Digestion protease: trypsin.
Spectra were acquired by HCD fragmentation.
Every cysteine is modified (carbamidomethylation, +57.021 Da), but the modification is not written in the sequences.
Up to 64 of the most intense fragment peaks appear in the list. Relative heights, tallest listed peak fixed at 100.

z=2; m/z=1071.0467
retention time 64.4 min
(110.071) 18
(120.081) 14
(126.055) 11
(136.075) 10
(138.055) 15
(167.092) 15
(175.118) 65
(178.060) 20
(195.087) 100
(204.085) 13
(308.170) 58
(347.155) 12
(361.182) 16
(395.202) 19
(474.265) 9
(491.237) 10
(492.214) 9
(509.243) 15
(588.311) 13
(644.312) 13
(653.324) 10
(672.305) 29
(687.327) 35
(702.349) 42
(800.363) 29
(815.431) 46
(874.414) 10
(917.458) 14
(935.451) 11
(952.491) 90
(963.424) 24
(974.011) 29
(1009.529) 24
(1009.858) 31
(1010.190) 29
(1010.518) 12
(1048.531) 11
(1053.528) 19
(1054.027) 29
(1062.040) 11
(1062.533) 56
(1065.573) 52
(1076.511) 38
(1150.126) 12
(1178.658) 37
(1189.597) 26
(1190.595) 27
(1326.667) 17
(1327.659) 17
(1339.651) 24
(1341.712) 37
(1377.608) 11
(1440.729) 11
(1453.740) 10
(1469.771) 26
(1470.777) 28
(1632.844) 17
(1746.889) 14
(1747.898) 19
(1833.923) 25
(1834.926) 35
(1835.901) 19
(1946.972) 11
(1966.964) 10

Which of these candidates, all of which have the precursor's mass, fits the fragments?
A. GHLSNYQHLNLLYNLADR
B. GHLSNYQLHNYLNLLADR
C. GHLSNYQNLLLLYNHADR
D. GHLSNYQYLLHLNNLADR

Best fit: D

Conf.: very high
Peaks accounted for:
mz,ion
195.087,b2
952.491,y8
175.118,y1
308.170,b3
1062.533,prec-NH3++
1065.573,y9
815.431,y7
702.349,y6
1076.511,b9
1178.658,y10
1341.712,y11
1834.926,b16-NH3
800.363,b7
974.011,y16++
672.305,b6
1470.777,y12 M+1
1190.595,b10 M+1
1189.597,b10
1469.771,y12
1833.923,y15
963.424,b8
395.202,b4
1747.898,y14 M+1
110.071,immonium H
1632.844,y13
1327.659,b11 M+1
1326.667,b11
361.182,y3
167.092,a2
509.243,b5
917.458,y15++
1746.889,y14
644.312,a6
588.311,y5
1062.040,prec-H2O++
136.075,immonium Y
491.237,b5-H2O
1966.964,b17
492.214,b5-NH3
474.265,y4